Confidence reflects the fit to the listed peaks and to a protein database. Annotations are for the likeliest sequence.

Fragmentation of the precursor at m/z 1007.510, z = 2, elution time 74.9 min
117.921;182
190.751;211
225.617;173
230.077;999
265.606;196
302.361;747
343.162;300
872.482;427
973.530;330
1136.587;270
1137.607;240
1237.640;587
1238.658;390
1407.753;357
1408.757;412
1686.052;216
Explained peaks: 230.08 b2 | 1237.64 y10 | 872.48 y7 | 1408.76 y12 M+1 | 1407.75 y12 | 973.53 y8 | 343.16 b3 | 1136.59 y9
Leading candidate: DNITYGLTYTPTKEEIR
Match probability: 0.90
Lower-ranked matches: nothing close
Monoisotopic mass: 2013.0055 Da
Protein: ATP-dependent permease MDL2, mitochondrial (MDL2, P33311)
Organism: Saccharomyces cerevisiae
Neutral mass: 2013.005 Da
Stretches of unproven order: D1-N2, T4-Y5, G6-L7, P11-R17

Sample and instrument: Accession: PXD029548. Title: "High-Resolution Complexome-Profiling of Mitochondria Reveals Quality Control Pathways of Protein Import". In terms of species, the sample is from Saccharomyces cerevisiae. Complexome profiling of yeast mitochondria: digitonin-solubilised mitochondrial protein assemblies were separated by blue native gel electrophoresis, the gel lane was cryo-sliced into 0.3 mm slices and each slice was analysed by quantitative LC-MS to build abundance-mass profiles for the mitochondrial proteome. The profiles were used to find assemblies and quality-control factors at the protein import gate. The sample: material: isolated mitochondria; extract: digitonin-solubilised protein complexes, blue native gel slice; fraction: gel slice 113. The enzyme used for digestion was trypsin. These spectra were measured on Orbitrap Exploris 480.